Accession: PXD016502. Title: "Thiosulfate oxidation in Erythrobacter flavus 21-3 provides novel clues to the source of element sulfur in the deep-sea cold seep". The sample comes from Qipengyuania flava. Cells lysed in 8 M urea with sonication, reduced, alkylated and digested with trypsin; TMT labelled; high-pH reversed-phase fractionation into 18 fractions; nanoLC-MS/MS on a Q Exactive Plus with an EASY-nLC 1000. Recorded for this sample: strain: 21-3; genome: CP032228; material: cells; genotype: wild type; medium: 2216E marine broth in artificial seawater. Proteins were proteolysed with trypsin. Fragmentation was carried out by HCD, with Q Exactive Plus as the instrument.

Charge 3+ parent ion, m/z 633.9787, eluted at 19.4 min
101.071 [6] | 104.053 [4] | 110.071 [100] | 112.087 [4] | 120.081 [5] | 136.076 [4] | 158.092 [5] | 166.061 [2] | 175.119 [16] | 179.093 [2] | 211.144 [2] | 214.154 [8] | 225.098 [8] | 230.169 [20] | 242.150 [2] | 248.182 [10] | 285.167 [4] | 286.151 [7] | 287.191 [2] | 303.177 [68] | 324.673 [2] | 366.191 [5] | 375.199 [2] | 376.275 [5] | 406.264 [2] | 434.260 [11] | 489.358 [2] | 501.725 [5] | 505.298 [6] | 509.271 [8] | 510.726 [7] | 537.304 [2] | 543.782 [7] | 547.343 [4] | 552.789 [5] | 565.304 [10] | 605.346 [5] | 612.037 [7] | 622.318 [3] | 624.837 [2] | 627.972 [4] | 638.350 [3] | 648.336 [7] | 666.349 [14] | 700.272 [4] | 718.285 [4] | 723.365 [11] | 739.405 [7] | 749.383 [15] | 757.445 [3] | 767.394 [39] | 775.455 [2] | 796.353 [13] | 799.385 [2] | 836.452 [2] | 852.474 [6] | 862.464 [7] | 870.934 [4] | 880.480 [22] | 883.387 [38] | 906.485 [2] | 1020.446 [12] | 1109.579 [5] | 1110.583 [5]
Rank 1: [TMT6plex]-GFMTTIHSYTNDQR
ID confidence: 0.99
Modified residues: a TMT 6/10/11-plex tag on the N-terminus | Formula: C79[13C]4H127N22[15N]O26S | Monoisotopic mass: 1898.9148 Da | Precursor error: -0.3 ppm | Bond coverage: 10 of 13 | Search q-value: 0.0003 | Neutral mass: 1898.914 Da | Stretches of unproven order: Y9-D12
Explained peaks: {"y1": 175.12, "y2": 303.18, "y6": 796.35, "y7": 883.39, "y8": 1020.45, "y8^2": 510.73, "b1": 287.19, "b2": 434.26, "b3": 565.30, "b4": 666.35, "b5": 767.39, "b6": 880.48, "b7^2": 509.27, "b8^2": 552.79, "b12^2": 799.39, "y1-NH3": 158.09, "y2-H2O": 285.17, "y2-NH3": 286.15, "y8-H2O^2": 501.73, "b4-H2O": 648.34, "b5-H2O": 749.38, "b6-H2O": 862.46, "b8-H2O^2": 543.78, "a2": 406.26, "a3": 537.30, "a4": 638.35, "a5": 739.41, "parent-H2O^3": 627.97, "internal HS": 225.10, "Imm-Q": 101.07, "Imm-M": 104.05, "Imm-H": 110.07, "Imm-R-NH3": 112.09, "Imm-F": 120.08, "Imm-Y": 136.08, "whole tag": 230.17}